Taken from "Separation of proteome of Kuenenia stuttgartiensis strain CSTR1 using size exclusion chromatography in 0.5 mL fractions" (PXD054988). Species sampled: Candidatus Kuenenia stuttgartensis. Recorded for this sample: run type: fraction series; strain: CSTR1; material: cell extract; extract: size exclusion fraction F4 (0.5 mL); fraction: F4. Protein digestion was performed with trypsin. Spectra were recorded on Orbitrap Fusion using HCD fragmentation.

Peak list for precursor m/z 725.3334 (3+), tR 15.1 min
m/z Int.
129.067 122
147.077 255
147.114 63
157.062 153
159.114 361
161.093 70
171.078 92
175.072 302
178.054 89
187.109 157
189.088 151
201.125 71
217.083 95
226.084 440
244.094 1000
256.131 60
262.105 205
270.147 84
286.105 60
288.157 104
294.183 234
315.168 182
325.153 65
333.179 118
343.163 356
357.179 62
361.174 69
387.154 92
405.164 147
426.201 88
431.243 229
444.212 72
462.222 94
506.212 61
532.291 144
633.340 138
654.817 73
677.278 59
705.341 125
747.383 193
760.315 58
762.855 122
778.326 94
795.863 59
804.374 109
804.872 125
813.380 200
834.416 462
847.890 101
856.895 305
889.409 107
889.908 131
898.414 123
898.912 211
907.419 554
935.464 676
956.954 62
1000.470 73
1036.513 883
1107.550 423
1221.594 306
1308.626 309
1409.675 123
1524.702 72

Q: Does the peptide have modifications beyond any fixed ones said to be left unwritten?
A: No.

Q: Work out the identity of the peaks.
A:
- 147.077: a2
- 147.114: y1
- 157.062: b2-H2O
- 159.114: int SV-CO
- 161.093: int TS-CO
- 171.078: int TS-H2O
- 175.072: b2
- 187.109: int SV
- 189.088: int TS
- 201.125: int VT
- 217.083: int TD
- 244.094: b3-H2O
- 262.105: b3
- 270.147: int SVT-H2O
- 288.157: int SVT
- 294.183: y2
- 333.179: a4
- 343.163: b4-H2O
- 361.174: b4
- 405.164: int TSTD
- 431.243: y3
- 444.212: b5-H2O
- 462.222: b5
- 532.291: y4
- 633.340: y5
- 654.817: y12++
- 705.341: y13++
- 747.383: y6
- 762.855: y14++
- 804.374: y15-H2O++
- 804.872: y15-NH3++
- 813.380: y15++
- 834.416: y7
- 847.890: y16-H2O++
- 856.895: y16++
- 898.414: y17-H2O++
- 898.912: y17-NH3++
- 907.419: y17++
- 935.464: y8
- 956.954: y18++
- 1000.470: y19++
- 1036.513: y9
- 1107.550: y10
- 1221.594: y11
- 1308.626: y12
- 1409.675: y13
- 1524.702: y14

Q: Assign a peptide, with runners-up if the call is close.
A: SSSVTSTDTSNATTSNTTHFK
Estimated confidence: near certain

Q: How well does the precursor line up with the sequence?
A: The computed m/z is 725.3330; the error is therefore +0.6 ppm.

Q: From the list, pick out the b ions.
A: b2, b3, b4 and b5.

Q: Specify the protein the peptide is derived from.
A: S-layer protein (KsCSTR_09970, A0A6G7GLF5, Kuenenia stuttgartiensis), residues 938 to 958.